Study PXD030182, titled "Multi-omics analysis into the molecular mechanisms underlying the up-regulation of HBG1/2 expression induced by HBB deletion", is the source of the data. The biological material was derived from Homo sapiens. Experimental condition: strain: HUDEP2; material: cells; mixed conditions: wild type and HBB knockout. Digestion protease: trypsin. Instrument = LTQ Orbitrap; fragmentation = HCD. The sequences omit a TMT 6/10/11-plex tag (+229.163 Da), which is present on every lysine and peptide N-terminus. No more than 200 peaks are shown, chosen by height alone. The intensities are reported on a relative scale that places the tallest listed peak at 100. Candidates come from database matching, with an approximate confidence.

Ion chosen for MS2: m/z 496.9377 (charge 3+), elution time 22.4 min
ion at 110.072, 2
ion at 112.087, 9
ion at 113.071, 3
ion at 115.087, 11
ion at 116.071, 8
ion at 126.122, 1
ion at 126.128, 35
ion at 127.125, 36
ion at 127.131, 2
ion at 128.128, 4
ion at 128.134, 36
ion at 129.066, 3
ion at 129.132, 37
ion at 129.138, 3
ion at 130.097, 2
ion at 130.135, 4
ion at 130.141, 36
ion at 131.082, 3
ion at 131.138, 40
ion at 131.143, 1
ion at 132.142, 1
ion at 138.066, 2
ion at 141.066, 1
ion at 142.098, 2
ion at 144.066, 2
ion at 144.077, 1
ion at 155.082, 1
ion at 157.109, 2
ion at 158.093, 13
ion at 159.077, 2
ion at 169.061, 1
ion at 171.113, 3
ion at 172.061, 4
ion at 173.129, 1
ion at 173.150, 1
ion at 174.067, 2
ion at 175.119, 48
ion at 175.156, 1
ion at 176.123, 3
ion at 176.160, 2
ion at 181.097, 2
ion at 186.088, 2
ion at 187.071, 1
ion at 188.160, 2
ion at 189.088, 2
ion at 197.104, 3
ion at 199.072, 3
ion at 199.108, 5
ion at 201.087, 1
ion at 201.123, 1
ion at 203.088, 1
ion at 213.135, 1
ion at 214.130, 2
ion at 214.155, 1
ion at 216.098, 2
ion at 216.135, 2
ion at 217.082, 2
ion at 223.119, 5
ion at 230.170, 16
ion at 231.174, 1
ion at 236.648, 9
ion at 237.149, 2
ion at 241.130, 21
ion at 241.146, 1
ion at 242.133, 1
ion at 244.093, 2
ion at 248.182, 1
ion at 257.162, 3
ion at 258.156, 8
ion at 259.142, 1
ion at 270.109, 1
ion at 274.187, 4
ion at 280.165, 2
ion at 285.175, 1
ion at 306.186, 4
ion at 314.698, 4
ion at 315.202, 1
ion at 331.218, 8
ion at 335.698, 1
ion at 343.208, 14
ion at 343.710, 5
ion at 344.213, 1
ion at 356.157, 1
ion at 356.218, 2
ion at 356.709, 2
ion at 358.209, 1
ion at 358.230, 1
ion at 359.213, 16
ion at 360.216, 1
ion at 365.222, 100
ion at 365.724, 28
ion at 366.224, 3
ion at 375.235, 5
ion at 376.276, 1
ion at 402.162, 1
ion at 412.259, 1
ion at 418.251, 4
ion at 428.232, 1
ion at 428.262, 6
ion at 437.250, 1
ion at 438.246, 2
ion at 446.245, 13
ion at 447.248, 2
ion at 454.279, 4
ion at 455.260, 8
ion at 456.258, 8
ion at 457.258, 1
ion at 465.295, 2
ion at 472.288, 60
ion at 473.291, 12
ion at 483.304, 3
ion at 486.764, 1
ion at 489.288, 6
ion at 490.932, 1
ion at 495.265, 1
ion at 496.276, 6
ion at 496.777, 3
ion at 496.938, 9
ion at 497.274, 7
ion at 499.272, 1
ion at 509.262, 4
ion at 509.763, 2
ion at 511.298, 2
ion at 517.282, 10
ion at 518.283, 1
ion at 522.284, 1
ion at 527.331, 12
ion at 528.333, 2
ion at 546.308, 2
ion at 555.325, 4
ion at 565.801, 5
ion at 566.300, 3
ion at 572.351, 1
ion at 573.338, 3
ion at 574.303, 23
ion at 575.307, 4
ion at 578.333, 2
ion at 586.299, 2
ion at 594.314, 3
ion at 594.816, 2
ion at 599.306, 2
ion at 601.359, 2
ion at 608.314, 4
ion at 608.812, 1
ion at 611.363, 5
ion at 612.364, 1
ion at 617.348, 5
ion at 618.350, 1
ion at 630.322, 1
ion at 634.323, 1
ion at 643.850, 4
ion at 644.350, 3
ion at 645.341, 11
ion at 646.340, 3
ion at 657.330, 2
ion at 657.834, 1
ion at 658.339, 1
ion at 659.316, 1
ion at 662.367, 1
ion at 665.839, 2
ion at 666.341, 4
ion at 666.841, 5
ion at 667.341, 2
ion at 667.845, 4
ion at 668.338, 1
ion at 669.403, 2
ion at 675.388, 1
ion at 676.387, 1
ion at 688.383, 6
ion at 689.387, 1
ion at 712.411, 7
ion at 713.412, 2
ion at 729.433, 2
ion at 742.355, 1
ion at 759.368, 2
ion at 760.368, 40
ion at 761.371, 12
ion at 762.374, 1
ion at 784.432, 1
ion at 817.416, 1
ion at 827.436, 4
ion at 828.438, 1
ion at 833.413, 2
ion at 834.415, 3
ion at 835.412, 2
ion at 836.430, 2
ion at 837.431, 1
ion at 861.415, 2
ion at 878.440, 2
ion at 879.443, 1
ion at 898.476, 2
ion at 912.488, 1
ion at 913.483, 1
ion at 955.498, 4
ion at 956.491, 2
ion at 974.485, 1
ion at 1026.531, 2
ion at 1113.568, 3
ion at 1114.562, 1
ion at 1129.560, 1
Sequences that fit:
* ESAGADTRPTVR, probability 0.99
Modifications: only the fixed ones
Share of listed intensity explained: 78%
Bonds covered: 11 of 11
From protein: NADH dehydrogenase [ubiquinone] iron-sulfur protein 3, mitochondrial (NDUFS3, O75489)
Observed mass: 1487.791 Da
Fragment ions: 112.087: R-NH3 immonium, 126.122: reporter ion, 126.128: reporter ion, 127.125: reporter ion, 127.131: reporter ion, 128.128: reporter ion, 128.134: reporter ion, 129.066: int(AG), 129.132: reporter ion, 129.138: reporter ion, 130.135: reporter ion, 130.141: reporter ion, 131.082: int(SA-CO), 131.138: reporter ion, 131.143: reporter ion, 132.142: reporter ion iso1, 141.066: int(SA-H2O), 157.109: y1-H2O, 158.093: y1-NH3, 159.077: int(SA), 171.113: int(PT-CO), 173.129: int(TV-CO), 175.119: y1, 176.123: y1 iso1, 181.097: int(PT-H2O), 187.071: int(AD), 189.088: int(DT-CO), 199.072: int(DT-H2O), 199.108: int(PT), 201.123: int(TV), 216.098: int(SAG), 217.082: int(DT), 230.170: intact tag, 231.174: intact tag iso1, 236.648: y4^2, 237.149: y4^2 iso1, 244.093: int(GAD), 257.162: y2-NH3, 258.156: int(TR), 274.187: y2, 306.186: y5-NH3^2, 314.698: y5^2, 315.202: y5^2 iso1, 331.218: a1, 356.218: y6-H2O^2, 356.709: y6-NH3^2, 358.209: y3-NH3, 359.213: b1, 360.216: b1 iso1, 365.222: y6^2, 365.724: y6^2 iso1, 366.224: y6^2 iso2, 375.235: y3, 418.251: a2, 428.232: b2-H2O, 446.245: b2, 447.248: b2 iso1, 454.279: y4-H2O, 455.260: y4-NH3, 456.258: int(TRPT), 457.258: int(TRPT) iso1, 472.288: y4, 473.291: y4 iso1, 486.764: y9^2, 489.288: a3, 490.932: prec-H2O^3, 496.938: prec^3, 497.274: prec^3 iso1, 499.272: b3-H2O, 509.262: b8^2, 509.763: b8^2 iso1, 517.282: b3, 518.283: b3 iso1, 522.284: y10^2, 546.308: a4, 565.801: y11^2, 566.300: y11^2 iso1, 574.303: b4, 575.307: b4 iso1, 599.306: b10-H2O^2, 608.314: b10^2, 608.812: b10^2 iso1, 611.363: y5-NH3, 612.364: y5-NH3 iso1, 617.348: a5, 618.350: a5 iso1, 645.341: b5, 646.340: b5 iso1, 712.411: y6-NH3, 713.412: y6-NH3 iso1, 729.433: y6, 742.355: b6-H2O, 760.368: b6, 761.371: b6 iso1, 762.374: b6 iso2, 827.436: y7-NH3, 828.438: y7-NH3 iso1, 861.415: b7, 898.476: y8-NH3, 955.498: y9-NH3, 1026.531: y10-NH3, 1113.568: y11-NH3